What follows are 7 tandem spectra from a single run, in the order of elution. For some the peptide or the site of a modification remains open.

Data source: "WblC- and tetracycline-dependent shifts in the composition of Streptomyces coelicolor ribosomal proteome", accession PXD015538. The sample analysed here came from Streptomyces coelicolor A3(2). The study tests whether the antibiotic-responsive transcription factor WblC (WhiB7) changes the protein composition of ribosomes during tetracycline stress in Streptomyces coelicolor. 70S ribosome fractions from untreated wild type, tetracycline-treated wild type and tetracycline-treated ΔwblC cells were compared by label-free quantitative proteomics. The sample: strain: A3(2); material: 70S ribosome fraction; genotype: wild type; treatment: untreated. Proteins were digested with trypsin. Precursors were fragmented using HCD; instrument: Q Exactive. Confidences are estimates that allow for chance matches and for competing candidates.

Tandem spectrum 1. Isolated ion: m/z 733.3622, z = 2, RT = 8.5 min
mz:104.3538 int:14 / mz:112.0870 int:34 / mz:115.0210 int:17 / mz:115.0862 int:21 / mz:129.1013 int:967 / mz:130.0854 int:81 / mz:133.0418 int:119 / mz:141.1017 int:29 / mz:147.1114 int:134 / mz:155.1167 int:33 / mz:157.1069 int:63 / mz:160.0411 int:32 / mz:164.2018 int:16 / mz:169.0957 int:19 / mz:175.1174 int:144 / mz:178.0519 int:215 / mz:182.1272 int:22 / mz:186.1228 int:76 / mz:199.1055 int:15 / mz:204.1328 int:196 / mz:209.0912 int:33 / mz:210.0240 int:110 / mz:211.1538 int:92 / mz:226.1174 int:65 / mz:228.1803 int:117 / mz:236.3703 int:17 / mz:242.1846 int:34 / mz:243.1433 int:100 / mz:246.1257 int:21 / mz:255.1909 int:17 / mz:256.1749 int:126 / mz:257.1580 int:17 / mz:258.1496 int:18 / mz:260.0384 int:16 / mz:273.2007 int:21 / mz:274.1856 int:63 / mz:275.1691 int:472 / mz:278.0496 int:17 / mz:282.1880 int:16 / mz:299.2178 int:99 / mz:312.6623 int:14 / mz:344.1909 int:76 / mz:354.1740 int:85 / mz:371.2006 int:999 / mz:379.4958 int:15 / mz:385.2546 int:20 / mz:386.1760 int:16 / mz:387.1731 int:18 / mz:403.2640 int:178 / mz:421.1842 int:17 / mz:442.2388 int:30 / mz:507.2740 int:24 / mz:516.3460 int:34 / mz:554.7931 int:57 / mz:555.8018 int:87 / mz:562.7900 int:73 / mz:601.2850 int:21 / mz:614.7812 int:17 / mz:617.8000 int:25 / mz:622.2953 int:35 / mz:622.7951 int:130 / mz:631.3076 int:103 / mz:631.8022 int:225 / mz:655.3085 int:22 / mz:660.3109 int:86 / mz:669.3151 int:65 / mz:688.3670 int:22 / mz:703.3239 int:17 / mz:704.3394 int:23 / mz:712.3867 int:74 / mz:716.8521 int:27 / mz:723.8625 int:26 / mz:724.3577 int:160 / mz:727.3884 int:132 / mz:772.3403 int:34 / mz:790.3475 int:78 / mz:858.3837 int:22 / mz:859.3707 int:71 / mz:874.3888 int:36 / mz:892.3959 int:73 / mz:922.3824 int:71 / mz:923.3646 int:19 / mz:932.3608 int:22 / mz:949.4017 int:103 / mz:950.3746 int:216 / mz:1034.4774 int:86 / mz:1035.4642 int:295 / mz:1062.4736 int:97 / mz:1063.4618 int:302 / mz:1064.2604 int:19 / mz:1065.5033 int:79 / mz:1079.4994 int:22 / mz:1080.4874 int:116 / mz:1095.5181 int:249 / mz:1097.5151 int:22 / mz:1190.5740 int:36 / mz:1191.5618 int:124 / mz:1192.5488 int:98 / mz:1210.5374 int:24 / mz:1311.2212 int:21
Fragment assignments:
- 112.09: imm(R-NH3)
- 129.10: y1-H2O
- 130.09: y1-NH3
- 133.04: imm(C(cam))
- 147.11: y1
- 186.12: y2-H2O
- 204.13: y2
- 228.18: a2
- 242.18: internal IK
- 256.17: b2
- 257.16: y3-H2O
- 275.17: y3
- 354.17: b3-NH3
- 371.20: b3
- 385.25: y4-H2O
- 403.26: y4
- 442.24: b4
- 516.35: y5
- 622.80: b11-H2O++
- 631.80: b11++
- 655.31: y12++
- 660.31: b12++
- 703.32: b6
- 724.36: p-H2O++
- 772.34: b7-H2O
- 790.35: b7
- 922.38: a8
- 932.36: b8-H2O
- 950.37: b8
- 1035.46: a9
- 1063.46: b9
- 1095.52: y10
- 1191.56: b10
- 1192.55: y11-H2O
- 1210.54: y11
Putative IDs:
1. RVN(deam)AC(cam)TSC(cam)IKAGK: very high, 99%

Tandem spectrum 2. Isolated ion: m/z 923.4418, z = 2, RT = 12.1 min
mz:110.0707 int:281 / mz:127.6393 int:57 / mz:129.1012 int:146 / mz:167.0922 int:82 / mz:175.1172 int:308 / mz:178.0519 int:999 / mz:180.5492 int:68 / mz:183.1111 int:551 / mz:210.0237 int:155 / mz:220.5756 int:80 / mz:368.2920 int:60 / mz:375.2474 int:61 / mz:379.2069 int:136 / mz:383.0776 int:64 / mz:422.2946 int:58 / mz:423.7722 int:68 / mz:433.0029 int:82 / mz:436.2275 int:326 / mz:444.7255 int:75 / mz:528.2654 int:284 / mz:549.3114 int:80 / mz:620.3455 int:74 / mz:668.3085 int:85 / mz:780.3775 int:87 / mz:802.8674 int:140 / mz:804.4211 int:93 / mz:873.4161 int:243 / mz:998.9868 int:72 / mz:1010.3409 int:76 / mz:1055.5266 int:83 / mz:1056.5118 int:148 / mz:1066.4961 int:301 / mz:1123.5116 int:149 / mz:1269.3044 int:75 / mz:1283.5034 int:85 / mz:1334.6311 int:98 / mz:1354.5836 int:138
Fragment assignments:
- 110.07: imm(H)
- 175.12: y1
- 379.21: internal H(cam)IA
- 436.23: b3
- 549.31: b4
- 620.35: b5
- 780.38: b6
- 802.87: y13++
- 1066.50: y9
Putative IDs:
1. LQH(cam)IAC(cam)PAC(cam)GTYNKR: very low, 35%

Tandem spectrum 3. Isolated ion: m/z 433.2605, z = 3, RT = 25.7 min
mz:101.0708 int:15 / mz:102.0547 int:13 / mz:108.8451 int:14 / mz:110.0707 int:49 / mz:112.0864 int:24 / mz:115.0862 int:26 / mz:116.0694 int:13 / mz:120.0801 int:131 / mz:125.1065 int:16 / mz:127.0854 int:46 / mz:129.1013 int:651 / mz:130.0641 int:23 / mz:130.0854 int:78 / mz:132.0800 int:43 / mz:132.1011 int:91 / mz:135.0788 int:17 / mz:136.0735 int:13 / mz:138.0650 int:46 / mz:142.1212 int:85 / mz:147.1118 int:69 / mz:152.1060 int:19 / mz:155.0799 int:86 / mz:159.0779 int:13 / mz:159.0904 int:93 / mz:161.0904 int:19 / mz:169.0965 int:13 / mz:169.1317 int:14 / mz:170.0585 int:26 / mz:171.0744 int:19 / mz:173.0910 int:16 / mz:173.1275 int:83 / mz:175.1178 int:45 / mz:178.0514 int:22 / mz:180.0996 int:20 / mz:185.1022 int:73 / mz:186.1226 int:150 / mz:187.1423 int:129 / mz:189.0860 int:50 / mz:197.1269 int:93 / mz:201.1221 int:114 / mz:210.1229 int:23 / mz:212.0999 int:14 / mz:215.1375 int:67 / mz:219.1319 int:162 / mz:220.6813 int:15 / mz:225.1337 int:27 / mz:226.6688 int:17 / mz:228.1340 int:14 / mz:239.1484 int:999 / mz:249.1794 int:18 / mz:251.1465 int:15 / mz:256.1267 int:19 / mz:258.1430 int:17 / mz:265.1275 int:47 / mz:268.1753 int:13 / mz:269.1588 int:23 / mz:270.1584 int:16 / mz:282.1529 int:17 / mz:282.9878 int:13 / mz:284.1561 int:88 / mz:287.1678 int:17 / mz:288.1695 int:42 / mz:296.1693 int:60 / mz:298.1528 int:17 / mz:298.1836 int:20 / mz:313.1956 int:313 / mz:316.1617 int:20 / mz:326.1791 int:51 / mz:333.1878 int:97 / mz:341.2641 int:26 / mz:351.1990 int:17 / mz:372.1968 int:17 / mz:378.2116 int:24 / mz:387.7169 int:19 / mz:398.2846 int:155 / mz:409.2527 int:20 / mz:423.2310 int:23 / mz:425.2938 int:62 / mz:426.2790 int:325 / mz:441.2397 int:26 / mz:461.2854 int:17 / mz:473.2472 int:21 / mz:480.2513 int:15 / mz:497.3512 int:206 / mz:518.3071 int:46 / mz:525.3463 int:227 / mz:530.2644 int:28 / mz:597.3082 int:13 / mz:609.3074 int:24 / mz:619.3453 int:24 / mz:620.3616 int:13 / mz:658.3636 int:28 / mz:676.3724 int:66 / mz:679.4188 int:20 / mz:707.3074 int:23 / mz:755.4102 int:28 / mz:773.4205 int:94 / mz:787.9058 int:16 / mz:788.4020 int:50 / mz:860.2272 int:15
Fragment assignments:
- 112.09: imm(R-NH3)
- 129.10: a1
- 130.09: y1-NH3
- 147.11: y1
- 159.09: imm(W)
- 251.15: y4-NH3++
- 256.13: internal PGT
- 269.16: internal TGK-H2O
- 287.17: internal TGK
- 296.17: b2-NH3
- 313.20: b2
- 316.16: y2-NH3
- 333.19: y2
- 372.20: internal GKW
- 378.21: y7-H2O++
- 398.28: a3
- 409.25: b3-NH3
- 426.28: b3
- 441.24: internal PGTGK
- 461.29: y3
- 473.25: internal TGKW
- 497.35: a4
- 518.31: y4
- 525.35: b4
- 619.35: y5
- 658.36: y6-H2O
- 676.37: y6
- 679.42: b6
- 755.41: y7-H2O
- 773.42: y7
Putative IDs:
1. (cam)-VRIVPGTGKWK: moderate, 70%

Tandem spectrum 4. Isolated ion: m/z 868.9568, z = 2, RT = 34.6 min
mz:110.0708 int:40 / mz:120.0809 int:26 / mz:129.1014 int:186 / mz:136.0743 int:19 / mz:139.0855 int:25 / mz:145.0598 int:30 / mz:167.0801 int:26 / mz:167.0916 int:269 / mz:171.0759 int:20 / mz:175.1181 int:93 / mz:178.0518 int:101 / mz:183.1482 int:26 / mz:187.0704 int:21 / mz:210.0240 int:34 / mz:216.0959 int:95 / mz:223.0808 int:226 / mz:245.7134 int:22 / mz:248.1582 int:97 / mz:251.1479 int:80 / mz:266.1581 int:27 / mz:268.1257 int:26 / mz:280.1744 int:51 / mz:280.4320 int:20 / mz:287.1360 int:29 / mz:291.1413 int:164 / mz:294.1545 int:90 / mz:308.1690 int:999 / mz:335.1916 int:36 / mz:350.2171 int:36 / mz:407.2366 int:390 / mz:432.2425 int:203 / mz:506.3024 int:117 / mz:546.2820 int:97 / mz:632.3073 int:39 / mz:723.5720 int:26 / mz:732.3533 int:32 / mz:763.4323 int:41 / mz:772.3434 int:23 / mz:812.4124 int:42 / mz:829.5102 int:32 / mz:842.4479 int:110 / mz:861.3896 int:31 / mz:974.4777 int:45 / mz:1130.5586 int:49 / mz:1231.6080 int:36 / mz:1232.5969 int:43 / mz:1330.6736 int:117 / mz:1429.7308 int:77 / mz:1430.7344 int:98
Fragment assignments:
- 110.07: imm(H)
- 129.10: y1-H2O
- 187.07: internal EG
- 248.16: y2
- 266.16: internal H(cam)V-CO
- 280.17: a2
- 294.15: internal H(cam)V
- 308.17: b2
- 335.19: y3
- 407.24: b3
- 432.24: y4
- 506.30: b4
- 546.28: y5
- 732.35: y7
- 763.43: b7
- 812.41: y15++
- 861.39: y8
- 974.48: y9
- 1130.56: y11
- 1231.61: y12
- 1330.67: y13
- 1429.73: y14
- 1430.73: y14 iso1
Putative IDs:
1. IH(cam)VVTGVIEGENPSTK: moderate, 65%
2. (cam)-IHVVTGVIEGENPSTK: very low, 10%
The doubt is over which residue is modified.

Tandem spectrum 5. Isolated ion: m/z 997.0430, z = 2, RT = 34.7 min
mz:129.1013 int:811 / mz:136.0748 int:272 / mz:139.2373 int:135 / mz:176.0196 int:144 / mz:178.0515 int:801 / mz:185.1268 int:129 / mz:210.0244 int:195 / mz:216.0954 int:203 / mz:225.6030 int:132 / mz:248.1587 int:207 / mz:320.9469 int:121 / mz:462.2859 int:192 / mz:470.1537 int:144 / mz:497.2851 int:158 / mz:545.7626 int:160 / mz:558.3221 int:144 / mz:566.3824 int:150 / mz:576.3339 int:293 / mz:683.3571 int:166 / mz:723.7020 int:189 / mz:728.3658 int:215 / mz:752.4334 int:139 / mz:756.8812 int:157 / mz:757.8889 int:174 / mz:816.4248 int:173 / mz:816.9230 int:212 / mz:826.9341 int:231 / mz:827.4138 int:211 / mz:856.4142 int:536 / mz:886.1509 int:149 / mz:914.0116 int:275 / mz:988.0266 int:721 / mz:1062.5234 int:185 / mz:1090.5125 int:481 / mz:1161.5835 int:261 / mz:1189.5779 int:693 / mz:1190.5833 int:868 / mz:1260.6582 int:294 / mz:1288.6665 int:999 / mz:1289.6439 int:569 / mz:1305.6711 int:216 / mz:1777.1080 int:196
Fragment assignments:
- 129.10: y1-H2O
- 136.07: imm(Y)
- 216.10: internal NT
- 248.16: y2
- 462.29: y4
- 545.76: b10++
- 558.32: y5-H2O
- 576.33: y5
- 728.37: b7
- 756.88: b14-H2O++
- 816.42: b15++
- 816.92: b15++ iso1
- 856.41: b8
- 988.03: p-NH3++
- 1062.52: a10
- 1090.51: b10
- 1189.58: b11
- 1190.58: b11 iso1
- 1260.66: a12
- 1288.67: b12
Putative IDs:
1. RSLGENAQYAVVKNTLTK as its M+1 isotope: very high, 99%

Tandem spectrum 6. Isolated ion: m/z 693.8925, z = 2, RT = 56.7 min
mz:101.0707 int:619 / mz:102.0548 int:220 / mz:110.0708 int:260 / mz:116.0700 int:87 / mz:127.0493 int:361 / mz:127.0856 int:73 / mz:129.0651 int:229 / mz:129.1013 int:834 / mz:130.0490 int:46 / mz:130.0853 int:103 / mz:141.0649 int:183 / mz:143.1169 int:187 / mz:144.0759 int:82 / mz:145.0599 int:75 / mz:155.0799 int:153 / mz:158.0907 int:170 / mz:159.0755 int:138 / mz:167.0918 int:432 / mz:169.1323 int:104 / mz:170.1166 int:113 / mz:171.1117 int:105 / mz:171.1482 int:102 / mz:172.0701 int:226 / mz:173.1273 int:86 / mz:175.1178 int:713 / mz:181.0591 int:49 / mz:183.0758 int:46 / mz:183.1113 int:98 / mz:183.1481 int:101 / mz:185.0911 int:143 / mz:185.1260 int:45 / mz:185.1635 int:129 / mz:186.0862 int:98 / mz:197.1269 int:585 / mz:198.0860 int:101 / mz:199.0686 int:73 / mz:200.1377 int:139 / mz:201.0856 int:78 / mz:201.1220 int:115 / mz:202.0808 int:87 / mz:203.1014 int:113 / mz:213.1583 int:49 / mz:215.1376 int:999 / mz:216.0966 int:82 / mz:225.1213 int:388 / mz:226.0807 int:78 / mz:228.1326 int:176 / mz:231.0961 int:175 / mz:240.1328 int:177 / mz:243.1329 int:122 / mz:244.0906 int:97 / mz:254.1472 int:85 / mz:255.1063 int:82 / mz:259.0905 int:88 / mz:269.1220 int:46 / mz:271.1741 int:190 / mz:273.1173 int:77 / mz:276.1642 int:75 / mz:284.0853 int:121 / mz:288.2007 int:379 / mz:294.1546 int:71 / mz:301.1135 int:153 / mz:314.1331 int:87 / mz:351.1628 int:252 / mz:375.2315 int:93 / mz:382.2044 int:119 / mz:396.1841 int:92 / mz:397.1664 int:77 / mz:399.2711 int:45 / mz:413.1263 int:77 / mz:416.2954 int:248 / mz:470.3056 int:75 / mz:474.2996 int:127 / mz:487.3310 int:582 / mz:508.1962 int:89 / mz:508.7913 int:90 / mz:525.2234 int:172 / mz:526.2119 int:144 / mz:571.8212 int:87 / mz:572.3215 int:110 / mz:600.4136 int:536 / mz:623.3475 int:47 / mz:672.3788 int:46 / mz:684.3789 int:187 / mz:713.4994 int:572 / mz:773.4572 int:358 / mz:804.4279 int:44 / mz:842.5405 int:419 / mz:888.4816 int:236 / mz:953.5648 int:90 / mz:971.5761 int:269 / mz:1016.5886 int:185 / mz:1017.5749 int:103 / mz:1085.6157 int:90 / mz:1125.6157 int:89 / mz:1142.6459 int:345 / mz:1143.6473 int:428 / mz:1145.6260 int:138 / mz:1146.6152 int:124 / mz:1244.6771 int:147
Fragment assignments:
- 102.05: a1
- 158.09: y1-NH3
- 175.12: y1
- 215.14: a2
- 225.12: b2-H2O
- 243.13: b2
- 271.17: y2-NH3
- 288.20: y2
- 301.11: internal GNE
- 396.18: b4-H2O
- 397.17: b4-NH3
- 399.27: y3-NH3
- 416.30: y3
- 470.31: y4-NH3
- 487.33: y4
- 525.22: b5-H2O
- 526.21: b5-NH3
- 571.82: y10++
- 572.32: y10++ iso1
- 600.41: y5
- 684.38: p-NH3++
- 713.50: y6
- 842.54: y7
- 953.56: y8-H2O
- 971.58: y8
- 1085.62: y9
- 1125.62: y10-NH3
- 1142.65: y10
- 1143.65: y10 iso1
Putative IDs:
1. ELGNEELLAKLR as its M+2 isotope: very high, 99%

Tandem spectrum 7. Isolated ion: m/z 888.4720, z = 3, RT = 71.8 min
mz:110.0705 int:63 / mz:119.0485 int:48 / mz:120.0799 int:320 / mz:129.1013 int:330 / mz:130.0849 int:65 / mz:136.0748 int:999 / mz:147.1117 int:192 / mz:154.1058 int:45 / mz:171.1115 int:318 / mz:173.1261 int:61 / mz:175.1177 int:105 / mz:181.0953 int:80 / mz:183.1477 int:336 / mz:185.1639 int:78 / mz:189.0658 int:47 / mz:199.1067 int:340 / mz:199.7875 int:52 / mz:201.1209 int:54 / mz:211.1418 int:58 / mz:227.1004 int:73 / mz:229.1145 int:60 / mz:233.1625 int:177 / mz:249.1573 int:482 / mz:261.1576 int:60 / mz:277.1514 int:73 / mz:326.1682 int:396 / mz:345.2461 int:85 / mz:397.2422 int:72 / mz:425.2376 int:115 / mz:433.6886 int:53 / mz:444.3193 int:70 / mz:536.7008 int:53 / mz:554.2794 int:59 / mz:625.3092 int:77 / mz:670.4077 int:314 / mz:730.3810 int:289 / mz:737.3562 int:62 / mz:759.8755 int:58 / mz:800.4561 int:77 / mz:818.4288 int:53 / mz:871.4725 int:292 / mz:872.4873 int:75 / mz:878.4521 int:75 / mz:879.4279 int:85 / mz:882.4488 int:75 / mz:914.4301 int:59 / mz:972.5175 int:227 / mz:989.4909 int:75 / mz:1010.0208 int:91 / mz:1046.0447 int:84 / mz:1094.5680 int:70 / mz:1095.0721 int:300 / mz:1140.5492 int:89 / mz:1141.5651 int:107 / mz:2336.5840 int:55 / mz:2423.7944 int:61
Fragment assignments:
- 110.07: imm(H)
- 129.10: y1-H2O
- 130.08: y1-NH3
- 136.07: imm(Y)
- 147.11: y1
- 173.13: y3++
- 249.16: a2
- 277.15: b2
- 326.17: internal PLD
- 345.25: y3
- 425.24: internal PLDV
- 444.32: y4
- 554.28: internal PLDVE
- 625.31: internal PLDVEA
- 670.41: y6
- 882.45: y16++
- 989.49: y18++
- 1046.04: y19++
- 1094.57: y20++
- 1095.07: y20++ iso1
Putative IDs:
1. YLPTPLDVEAIEGHDVKDPEVVVK as its M+1 isotope: high, 90%